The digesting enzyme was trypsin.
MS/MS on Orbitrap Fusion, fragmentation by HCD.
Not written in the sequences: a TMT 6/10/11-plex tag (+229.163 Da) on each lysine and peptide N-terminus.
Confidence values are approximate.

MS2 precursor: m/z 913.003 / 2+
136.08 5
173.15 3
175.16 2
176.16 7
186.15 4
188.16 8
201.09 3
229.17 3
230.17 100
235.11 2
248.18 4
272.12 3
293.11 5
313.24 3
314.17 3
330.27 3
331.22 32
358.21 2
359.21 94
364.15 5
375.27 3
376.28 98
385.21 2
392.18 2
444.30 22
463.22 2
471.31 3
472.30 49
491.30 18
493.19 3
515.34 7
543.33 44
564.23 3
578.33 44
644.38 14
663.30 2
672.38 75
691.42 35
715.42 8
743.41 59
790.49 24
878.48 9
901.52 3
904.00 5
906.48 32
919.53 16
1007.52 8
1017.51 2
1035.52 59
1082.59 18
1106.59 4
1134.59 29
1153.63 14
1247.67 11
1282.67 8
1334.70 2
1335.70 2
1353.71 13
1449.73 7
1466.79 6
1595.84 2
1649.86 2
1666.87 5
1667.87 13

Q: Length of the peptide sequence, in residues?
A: Length: 12 residues.

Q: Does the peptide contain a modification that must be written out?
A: No modification to report.

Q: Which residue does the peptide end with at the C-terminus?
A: K = lysine.

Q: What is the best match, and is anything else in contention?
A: EIAEAYEVLSDK (almost certain)

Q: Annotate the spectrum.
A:
- y1, 376.28
- y2, 491.30
- y3, 578.33
- y4, 691.42
- y5, 790.49
- y6, 919.53
- y7, 1082.59
- y8, 1153.63
- y9, 1282.67
- y10, 1353.71
- y11, 1466.79
- b1, 359.21
- b2, 472.30
- b3, 543.33
- b4, 672.38
- b5, 743.41
- b6, 906.48
- b7, 1035.52
- b8, 1134.59
- b9, 1247.67
- b10, 1334.70
- b11, 1449.73
- y6-H2O, 901.52
- y10-H2O, 1335.70
- b7-H2O, 1017.51
- a1, 331.22
- a2, 444.30
- a3, 515.34
- a4, 644.38
- a5, 715.42
- a6, 878.48
- a7, 1007.52
- a8, 1106.59
- p-H2O^2, 904.00
- AE internal, 201.09
- AY internal, 235.11
- AEA internal, 272.12
- YE internal, 293.11
- IAE internal, 314.17
- EAY internal, 364.15
- IAEA internal, 385.21
- YEV internal, 392.18
- AYEV internal, 463.22
- EAYE internal, 493.19
- immonium Y, 136.08
- whole tag, 230.17